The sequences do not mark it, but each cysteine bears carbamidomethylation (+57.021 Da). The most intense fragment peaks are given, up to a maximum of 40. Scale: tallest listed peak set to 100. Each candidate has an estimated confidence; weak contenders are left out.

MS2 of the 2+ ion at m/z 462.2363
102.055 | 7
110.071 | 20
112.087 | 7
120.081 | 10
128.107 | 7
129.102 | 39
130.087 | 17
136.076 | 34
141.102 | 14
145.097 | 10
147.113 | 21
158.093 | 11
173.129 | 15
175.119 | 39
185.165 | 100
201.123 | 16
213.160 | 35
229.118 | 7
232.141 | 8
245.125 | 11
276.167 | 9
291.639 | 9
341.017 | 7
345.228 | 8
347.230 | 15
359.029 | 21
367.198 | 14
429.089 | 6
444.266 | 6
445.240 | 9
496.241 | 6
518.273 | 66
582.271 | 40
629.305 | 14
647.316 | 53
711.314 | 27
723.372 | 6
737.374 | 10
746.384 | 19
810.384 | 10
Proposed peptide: IVEPYM[+15.9949]R
ID confidence: 0.98
Mods: oxidation on M6; Elemental formula: C41H66N10O12S; Precursor mass error: -0.2 ppm; Share of listed intensity explained: 58%; Cleavages seen: 4 of 6; Measured neutral mass: 922.458 Da; Stretches of unproven order: P4-M6
Peak labels: a2 185.165, y4-CH4SO 518.273, y5-CH4SO 647.316, y4 582.271, y1 175.119, b2 213.160, imm(Y) 136.076, y5 711.314, y6-CH4SO 746.384, y1-NH3 158.093, y6 810.384, y4 2+ 291.639, imm(R-NH3) 112.087, imm(E) 102.055

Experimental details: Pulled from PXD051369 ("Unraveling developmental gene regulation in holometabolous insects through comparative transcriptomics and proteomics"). The sample is from Bombyx mori. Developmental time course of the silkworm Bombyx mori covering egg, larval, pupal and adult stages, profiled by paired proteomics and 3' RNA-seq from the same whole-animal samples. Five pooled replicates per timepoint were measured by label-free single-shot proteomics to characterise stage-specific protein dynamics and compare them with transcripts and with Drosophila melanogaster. Recorded for this sample: material: whole animal; time: egg, freshly laid (white); stage: egg. Proteins were proteolysed with trypsin. Which instrument and fragmentation? Orbitrap Exploris 480 and HCD.